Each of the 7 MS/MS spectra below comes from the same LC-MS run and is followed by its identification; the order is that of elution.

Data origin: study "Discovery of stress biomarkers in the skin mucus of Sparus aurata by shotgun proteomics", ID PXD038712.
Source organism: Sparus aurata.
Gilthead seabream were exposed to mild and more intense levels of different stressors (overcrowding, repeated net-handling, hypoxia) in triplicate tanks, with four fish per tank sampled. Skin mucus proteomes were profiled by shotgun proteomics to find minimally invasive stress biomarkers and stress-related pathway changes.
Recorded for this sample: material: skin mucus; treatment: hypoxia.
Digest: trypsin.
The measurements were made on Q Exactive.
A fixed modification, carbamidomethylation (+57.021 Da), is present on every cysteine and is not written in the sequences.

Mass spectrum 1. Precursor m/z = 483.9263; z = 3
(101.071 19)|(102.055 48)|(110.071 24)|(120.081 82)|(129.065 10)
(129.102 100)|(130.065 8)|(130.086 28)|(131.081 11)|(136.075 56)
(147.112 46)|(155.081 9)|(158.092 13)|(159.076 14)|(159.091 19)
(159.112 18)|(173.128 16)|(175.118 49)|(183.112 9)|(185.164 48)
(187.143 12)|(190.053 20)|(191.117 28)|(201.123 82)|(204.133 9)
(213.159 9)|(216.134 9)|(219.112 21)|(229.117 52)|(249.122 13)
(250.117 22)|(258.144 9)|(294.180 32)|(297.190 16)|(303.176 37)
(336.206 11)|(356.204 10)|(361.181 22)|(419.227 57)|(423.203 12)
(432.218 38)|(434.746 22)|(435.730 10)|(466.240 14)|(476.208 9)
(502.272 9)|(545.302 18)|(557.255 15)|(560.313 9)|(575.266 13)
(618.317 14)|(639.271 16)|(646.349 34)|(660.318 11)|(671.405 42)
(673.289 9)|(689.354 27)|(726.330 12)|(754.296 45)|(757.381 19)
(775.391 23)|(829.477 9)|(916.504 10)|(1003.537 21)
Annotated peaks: {"Imm-E": 102.055, "Imm-F": 120.081, "y1-18": 129.102, "y1-17": 130.086, "y1": 147.112, "a2": 201.123, "b2": 229.117, "y2-18": 258.144, "internal PAK": 297.190, "y6^2+": 336.206, "y10^2+": 502.272, "y6": 671.405, "y8": 829.477, "y9": 916.504, "y10": 1003.537}
Potential peptides: {"VEFASSGTPAKVEK": "90%"}
Modifications: none; Monoisotopic mass: 1448.7511 Da; Precursor mass error: +4.1 ppm

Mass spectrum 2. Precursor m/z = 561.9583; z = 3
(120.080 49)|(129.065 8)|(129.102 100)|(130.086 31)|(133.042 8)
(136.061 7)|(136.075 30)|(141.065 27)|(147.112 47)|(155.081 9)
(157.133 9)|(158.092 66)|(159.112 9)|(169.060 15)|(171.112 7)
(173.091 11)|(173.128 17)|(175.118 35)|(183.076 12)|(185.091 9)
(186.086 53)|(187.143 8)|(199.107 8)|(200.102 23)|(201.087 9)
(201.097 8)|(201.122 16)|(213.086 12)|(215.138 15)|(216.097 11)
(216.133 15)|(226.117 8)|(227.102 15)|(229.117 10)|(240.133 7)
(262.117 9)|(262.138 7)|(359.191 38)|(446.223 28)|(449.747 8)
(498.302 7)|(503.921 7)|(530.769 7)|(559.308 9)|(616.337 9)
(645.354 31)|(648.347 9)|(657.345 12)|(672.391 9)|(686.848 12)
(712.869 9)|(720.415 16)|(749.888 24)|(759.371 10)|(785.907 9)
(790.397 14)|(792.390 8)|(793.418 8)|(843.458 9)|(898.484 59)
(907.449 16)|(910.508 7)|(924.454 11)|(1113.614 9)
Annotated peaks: {"y1-18": 129.102, "y1-17": 130.086, "y1": 147.112, "a2": 158.092, "b2-17": 169.060, "b2": 186.086, "y2": 262.138, "y3": 359.191, "y4": 446.223, "y8^2+": 449.747, "y5": 559.308, "y12-18^2+": 648.347, "y12^2+": 657.345, "y6": 672.391, "y13-17^2+": 712.869, "y14^2+": 749.888, "y8": 898.484, "y10": 1113.614}
Potential peptides: {"NAGQEASKPELLSPDK": "99%"}
Modifications: none; Monoisotopic mass: 1682.8475 Da; Precursor mass error: +3.3 ppm

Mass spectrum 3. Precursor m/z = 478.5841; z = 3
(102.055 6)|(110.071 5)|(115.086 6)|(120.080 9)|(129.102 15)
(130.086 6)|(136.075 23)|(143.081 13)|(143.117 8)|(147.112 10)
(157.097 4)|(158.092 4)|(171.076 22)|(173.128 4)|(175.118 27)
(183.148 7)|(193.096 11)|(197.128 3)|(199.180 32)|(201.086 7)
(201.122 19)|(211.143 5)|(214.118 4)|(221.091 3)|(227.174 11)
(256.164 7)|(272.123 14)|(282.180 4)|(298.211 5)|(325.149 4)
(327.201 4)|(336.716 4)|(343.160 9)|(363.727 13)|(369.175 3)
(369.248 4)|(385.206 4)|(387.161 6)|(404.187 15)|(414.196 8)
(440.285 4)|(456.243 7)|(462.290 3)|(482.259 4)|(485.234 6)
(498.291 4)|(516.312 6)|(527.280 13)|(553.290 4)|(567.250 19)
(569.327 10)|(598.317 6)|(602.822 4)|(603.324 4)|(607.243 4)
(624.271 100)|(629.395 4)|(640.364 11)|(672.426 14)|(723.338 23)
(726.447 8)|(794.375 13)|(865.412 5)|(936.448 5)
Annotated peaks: {"Imm-E": 102.055, "internal AA-28": 115.086, "internal VG-28": 129.102, "Imm-Y": 136.075, "internal AA": 143.081, "internal VG": 157.097, "y1-17": 158.092, "y1": 175.118, "internal GY-28": 193.096, "a2": 199.180, "internal AE": 201.086, "internal AAA": 214.118, "internal GY": 221.091, "b2": 227.174, "internal LAA": 256.164, "internal AAE": 272.123, "b3": 298.211, "internal AAEA": 343.160, "b4": 369.248, "internal LAAE": 385.206, "y3-17": 387.161, "y3": 404.187, "b5": 498.291, "y4": 567.250, "b6": 569.327, "y5-17": 607.243, "y5": 624.271, "b7": 640.364, "y6": 723.338, "y7": 794.375, "y8": 865.412, "y9": 936.448}
Potential peptides: {"LLAAEAAAVGYNDR": "99%"}
Modifications: none; Monoisotopic mass: 1432.7310 Da; Precursor mass error: -0.4 ppm

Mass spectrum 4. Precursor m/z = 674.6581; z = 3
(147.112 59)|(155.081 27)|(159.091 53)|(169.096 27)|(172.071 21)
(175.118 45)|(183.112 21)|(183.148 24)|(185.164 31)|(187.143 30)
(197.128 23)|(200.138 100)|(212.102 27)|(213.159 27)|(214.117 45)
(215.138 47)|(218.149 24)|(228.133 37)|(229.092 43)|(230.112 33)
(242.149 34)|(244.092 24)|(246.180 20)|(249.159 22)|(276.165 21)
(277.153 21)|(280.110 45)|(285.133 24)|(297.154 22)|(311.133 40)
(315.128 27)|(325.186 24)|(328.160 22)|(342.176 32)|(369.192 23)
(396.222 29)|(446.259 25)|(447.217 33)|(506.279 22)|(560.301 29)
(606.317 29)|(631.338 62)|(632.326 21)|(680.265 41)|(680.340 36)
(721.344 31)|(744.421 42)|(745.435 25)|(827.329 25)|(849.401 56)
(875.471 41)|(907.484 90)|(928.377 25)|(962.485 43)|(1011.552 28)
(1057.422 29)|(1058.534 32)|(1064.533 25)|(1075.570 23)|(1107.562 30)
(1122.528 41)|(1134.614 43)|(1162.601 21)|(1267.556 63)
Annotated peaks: {"y1": 175.118, "y2": 276.165, "y5": 680.265, "y6": 827.329, "y7": 928.377, "y8": 1057.422, "y10": 1267.556}
Potential peptides: {"QANEALKPLETFCDETR": "90%"}
Modifications: only the fixed ones; Monoisotopic mass: 2020.9524 Da; Precursor mass error: +0.0 ppm

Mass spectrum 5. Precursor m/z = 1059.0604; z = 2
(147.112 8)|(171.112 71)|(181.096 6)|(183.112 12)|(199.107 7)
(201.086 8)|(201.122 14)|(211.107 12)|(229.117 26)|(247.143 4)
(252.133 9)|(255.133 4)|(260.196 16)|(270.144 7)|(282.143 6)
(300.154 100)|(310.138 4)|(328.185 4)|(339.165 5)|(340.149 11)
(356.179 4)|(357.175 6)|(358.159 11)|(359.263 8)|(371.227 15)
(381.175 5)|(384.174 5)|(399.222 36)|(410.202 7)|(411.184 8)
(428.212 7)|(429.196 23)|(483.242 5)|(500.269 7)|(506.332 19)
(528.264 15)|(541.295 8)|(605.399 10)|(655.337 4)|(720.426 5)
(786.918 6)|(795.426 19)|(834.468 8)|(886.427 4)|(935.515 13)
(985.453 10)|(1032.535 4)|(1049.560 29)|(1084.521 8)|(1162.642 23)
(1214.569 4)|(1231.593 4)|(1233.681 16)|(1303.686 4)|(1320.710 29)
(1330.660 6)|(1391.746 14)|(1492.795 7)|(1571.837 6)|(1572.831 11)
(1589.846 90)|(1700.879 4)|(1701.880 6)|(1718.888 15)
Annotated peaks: {"y1": 147.112, "b2": 171.112, "internal PT-18": 181.096, "internal PT": 199.107, "internal VE-28": 201.122, "internal VE-18": 211.107, "internal VE": 229.117, "internal VF": 247.143, "internal PTA-18": 252.133, "y2": 260.196, "internal PTA": 270.144, "b3-18": 282.143, "b3": 300.154, "internal VEV": 328.185, "internal EVE-18": 340.149, "internal PTAS": 357.175, "internal EVE": 358.159, "y3": 359.263, "a4": 371.227, "b4": 399.222, "internal PTASA": 428.212, "a5": 500.269, "y4": 506.332, "b5": 528.264, "internal PTASAL": 541.295, "y5": 605.399, "y6": 720.426, "y15-17^2+": 786.918, "y15^2+": 795.426, "y7": 834.468, "y8": 935.515, "y9-17": 1032.535, "y9": 1049.560, "y10": 1162.642, "y11": 1233.681, "y12-17": 1303.686, "y12": 1320.710, "y13": 1391.746, "y14": 1492.795, "y15-18": 1571.837, "y15-17": 1572.831, "y15": 1589.846, "y16-18": 1700.879, "y16-18 13C": 1701.880, "y16": 1718.888}
Potential peptides: {"AVEVEPTASALNTNDVFVLK": "99%"}
Modifications: none; Monoisotopic mass: 2116.1052 Da; Precursor mass error: +0.5 ppm

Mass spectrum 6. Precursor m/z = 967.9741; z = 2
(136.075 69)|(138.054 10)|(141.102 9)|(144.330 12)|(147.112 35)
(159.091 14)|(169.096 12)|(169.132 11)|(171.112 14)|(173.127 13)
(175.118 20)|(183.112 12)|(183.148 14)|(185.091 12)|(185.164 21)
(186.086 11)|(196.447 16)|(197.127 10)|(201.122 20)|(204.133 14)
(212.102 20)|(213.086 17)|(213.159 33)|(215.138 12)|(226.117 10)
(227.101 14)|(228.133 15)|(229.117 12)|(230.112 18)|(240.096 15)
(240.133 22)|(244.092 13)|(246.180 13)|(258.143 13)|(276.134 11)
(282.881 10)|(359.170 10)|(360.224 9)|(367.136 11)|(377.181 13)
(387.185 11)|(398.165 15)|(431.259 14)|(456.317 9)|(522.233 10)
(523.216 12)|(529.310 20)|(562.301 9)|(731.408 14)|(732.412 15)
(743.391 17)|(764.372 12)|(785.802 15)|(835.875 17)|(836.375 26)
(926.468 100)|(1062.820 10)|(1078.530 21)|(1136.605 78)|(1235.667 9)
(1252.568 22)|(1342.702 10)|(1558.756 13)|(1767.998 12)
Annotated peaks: {"y1": 147.112, "b2": 171.112, "y2": 204.133, "b3": 228.133, "y4": 360.224, "y5": 431.259, "y6": 562.301, "y8": 764.372, "y12": 1078.530}
Potential peptides: {"GIGGSEQDLGSAVAMMAGVGK": "90%"}
Modifications: none; Monoisotopic mass: 1933.9237 Da; Precursor mass error: +5.1 ppm
Probably mixed in: QTFYCVPIPGENPWVK (2+, m/z 967.98): b2 230.112, y2 246.180, b3 377.181, y4 529.310, y8 926.468, y10 1136.605, y11 1235.667, y13 1558.756

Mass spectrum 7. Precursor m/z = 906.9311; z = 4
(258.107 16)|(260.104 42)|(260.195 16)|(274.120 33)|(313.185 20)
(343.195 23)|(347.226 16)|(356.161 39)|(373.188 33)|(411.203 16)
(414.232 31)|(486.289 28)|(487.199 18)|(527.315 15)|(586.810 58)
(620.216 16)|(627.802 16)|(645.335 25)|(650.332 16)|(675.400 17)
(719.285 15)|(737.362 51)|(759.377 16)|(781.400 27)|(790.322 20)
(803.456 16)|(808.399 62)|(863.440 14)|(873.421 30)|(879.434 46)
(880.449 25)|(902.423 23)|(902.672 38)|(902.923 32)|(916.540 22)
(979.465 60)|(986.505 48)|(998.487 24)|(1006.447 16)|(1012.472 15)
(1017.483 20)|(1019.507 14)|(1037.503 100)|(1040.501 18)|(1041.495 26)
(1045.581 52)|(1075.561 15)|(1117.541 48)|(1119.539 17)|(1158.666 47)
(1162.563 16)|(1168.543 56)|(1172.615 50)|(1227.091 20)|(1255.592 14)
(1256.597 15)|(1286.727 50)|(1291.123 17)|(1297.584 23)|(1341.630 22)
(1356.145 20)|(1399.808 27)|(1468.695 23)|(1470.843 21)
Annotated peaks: {"b2": 260.104, "b3-17": 356.161, "b3": 373.188, "b4-17": 487.199, "y10^2+": 627.802, "y5": 645.335, "y6": 759.377, "y7": 873.421, "p-18^4+": 902.423, "p-17^4+": 902.672, "p-17^4+ 13C": 902.923, "y24^3+": 979.465, "y8": 986.505, "b17-18^2+": 1012.472, "y25^3+": 1017.483, "y17^2+": 1040.501, "y9": 1117.541, "y19^2+": 1162.563, "y11": 1341.630, "y22^2+": 1356.145, "y24^2+": 1468.695}
Potential peptides: {"QMIMANPQMQQLMERNPEISHMLNNPELMR": "90%"}
Modifications: none; Monoisotopic mass: 3623.6962 Da; Precursor mass error: -0.2 ppm